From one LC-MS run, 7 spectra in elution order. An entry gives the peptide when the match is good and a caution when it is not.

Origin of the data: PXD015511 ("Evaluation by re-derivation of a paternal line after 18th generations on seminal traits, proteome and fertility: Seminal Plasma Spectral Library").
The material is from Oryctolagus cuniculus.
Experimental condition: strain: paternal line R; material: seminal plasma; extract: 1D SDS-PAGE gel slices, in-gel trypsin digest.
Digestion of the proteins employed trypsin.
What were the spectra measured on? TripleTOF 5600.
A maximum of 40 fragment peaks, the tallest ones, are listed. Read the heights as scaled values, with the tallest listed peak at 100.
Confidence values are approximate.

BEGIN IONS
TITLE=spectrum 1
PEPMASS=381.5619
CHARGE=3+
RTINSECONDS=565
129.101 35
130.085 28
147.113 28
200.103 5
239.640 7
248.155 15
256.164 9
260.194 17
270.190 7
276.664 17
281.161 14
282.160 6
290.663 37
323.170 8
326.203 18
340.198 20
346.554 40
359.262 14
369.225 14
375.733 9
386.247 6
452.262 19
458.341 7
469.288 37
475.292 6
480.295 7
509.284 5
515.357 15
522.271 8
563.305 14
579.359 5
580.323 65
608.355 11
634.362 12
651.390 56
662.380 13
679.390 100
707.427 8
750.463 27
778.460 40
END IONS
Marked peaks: no ion series assigned
Possible sequences: none found

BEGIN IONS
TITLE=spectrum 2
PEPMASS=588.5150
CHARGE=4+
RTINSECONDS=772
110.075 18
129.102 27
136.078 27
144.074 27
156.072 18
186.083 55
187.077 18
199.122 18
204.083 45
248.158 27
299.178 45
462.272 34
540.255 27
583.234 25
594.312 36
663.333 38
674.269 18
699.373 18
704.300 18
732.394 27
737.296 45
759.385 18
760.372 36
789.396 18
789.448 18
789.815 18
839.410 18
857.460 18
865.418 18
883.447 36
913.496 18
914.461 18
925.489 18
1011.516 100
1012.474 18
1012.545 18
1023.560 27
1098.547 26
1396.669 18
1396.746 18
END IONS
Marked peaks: no ion series assigned
Possible sequences: no reliable match

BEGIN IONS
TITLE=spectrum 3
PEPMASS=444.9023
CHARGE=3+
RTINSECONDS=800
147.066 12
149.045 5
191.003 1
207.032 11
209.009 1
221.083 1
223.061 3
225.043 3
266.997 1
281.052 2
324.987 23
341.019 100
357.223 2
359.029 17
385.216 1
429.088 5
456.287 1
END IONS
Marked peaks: no ion series assigned
Possible sequences: no reliable match

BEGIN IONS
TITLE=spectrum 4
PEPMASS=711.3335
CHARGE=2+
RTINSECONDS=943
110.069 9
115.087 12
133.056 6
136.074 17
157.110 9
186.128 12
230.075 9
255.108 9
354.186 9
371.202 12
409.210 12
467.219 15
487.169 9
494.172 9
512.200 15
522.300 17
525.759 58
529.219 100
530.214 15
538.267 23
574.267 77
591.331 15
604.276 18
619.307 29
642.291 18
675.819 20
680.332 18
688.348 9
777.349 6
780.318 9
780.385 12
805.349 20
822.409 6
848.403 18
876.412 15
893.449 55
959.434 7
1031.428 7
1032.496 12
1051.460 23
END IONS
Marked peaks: no ion series assigned
Possible sequences: not identified

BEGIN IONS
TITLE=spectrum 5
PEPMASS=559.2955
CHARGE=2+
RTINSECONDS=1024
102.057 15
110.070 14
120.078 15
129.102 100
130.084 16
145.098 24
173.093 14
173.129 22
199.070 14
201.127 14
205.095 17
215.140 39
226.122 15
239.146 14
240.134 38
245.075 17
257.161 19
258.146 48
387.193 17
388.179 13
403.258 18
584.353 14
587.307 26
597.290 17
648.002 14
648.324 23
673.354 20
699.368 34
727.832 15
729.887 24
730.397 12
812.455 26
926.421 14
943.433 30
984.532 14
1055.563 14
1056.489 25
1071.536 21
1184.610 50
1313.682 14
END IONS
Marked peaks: no ion series assigned
Possible sequences: unassigned

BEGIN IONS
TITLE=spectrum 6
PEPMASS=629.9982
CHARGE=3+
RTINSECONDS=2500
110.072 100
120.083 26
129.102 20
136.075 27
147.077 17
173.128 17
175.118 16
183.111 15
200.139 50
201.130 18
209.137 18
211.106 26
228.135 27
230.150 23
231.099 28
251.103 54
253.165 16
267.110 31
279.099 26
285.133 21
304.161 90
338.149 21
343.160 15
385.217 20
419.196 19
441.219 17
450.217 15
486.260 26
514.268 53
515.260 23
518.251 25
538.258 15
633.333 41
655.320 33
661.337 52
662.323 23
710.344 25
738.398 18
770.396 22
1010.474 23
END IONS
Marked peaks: no ion series assigned
Possible sequences: unassigned

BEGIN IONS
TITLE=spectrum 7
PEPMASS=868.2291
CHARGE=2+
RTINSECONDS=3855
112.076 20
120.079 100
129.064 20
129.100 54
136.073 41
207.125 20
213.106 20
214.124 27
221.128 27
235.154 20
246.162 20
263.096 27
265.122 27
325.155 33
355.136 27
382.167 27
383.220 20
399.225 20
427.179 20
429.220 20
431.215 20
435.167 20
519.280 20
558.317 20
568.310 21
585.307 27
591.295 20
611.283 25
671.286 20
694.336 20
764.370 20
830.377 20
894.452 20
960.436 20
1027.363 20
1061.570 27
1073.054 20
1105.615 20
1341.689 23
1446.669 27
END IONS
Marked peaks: no ion series assigned
Possible sequences: no confident match